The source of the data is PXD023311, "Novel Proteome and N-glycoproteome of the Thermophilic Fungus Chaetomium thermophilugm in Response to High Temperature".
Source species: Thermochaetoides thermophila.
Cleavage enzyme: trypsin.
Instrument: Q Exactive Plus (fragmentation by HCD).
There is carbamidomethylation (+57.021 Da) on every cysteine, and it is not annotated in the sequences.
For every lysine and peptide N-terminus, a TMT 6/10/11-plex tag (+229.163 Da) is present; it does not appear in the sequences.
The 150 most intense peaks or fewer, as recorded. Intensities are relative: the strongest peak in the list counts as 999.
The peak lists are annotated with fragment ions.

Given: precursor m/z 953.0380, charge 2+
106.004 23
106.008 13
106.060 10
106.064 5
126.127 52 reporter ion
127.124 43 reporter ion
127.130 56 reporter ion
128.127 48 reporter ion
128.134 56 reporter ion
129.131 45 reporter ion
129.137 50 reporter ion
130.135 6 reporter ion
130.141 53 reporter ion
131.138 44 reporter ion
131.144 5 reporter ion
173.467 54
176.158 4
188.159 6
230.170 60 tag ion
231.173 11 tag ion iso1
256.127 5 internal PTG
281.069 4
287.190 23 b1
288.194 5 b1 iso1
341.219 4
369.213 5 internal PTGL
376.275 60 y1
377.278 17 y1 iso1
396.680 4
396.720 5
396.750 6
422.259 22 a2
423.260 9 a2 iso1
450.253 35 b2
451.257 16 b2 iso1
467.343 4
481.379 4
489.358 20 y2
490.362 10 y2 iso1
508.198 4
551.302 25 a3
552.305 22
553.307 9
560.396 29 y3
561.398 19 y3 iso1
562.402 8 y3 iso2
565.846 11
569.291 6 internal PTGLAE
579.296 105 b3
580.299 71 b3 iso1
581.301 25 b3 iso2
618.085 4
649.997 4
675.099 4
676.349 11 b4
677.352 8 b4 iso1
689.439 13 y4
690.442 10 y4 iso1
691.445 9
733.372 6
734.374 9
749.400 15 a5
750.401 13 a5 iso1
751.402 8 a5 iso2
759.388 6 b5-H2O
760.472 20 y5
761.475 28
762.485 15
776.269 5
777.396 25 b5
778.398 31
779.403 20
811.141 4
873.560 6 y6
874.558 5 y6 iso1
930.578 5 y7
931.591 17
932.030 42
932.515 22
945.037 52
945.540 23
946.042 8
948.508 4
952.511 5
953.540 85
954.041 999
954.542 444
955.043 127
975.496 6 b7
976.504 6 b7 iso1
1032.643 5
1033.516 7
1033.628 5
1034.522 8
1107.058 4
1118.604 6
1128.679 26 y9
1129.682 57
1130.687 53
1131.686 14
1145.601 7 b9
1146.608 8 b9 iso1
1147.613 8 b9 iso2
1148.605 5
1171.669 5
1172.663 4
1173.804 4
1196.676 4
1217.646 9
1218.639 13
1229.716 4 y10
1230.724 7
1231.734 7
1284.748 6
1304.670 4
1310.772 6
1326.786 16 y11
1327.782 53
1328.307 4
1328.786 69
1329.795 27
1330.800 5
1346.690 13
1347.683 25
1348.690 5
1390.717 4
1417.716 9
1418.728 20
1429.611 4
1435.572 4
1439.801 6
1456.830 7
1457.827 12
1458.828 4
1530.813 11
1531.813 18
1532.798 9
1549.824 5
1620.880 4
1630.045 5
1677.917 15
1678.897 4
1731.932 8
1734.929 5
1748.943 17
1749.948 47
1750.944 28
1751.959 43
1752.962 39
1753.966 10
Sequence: GYEPTPTGLAEALK
Assignment confidence: 0.99
Modifications: only the fixed ones
Chemical formula: C81[13C]8H143N17[15N]2O26
Calculated monoisotopic mass: 1904.0661 Da
Protein's organism: Chaetomium thermophilum
Neutral mass: 1904.061 Da